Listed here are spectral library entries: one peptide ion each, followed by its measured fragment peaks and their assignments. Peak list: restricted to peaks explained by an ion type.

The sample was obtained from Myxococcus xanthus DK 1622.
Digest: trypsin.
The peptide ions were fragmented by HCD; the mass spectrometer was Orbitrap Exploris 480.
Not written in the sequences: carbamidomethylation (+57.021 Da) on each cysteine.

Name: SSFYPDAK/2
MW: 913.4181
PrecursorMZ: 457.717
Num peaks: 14
283.14 28 internal FY-CO
297.15 2 y5++
304.13 24 b3-H2O
311.14 8 internal FY
322.14 6 b3
333.18 8 y3
370.68 2 y6++
412.22 9 y4-H2O
430.23 100 y4
447.19 4 internal YPDA
575.29 7 y5-H2O
593.29 56 y5
740.36 43 y6
827.39 8 y7
Estimated confidence: confident

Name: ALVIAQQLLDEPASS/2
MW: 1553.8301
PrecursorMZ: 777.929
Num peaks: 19
256.13 29 internal PAS
284.20 66 b3
342.13 8 internal DEP
343.16 24 y4-H2O
355.24 12 internal QLL
361.17 100 y4
397.28 18 b4
412.25 70 internal VIAQ
441.25 13 internal IAQQ
468.32 17 b5
483.29 9 internal QQLL
490.22 10 y5
596.38 11 b6
718.32 10 y7
724.43 26 b7
837.53 38 b8
950.61 14 b9
1065.64 13 b10
1194.68 21 b11
Estimated confidence: fairly confident

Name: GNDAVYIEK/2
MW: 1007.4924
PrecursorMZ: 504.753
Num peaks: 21
258.14 38 y2-H2O
263.14 11 internal VY
269.09 5 b3-H2O
270.07 31 b3-NH3
276.16 53 y2
277.16 15 internal YI
286.14 19 internal DAV
287.10 46 b3
330.14 4 a4
334.18 11 internal AVY
341.11 46 b4-NH3
358.13 10 b4
389.24 36 y3
406.20 7 internal YIE
440.18 7 b5-NH3
449.20 12 internal DAVY
534.29 5 y4-H2O
552.30 100 y4
651.37 88 y5
722.41 48 y6
837.44 62 y7
Estimated confidence: confident

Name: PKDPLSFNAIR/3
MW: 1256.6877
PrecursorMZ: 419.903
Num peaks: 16
288.20 27 y2
298.18 9 internal PLS
310.68 7 y5++
313.19 16 a3
326.17 7 internal DPL
341.18 13 b3
359.24 49 y3
456.26 16 y4-NH3
473.28 100 y4
551.31 8 b5
603.33 10 y5-NH3
620.35 53 y5
638.36 16 b6
689.37 9 y6-H2O
690.36 13 y6-NH3
707.38 66 y6
Estimated confidence: confident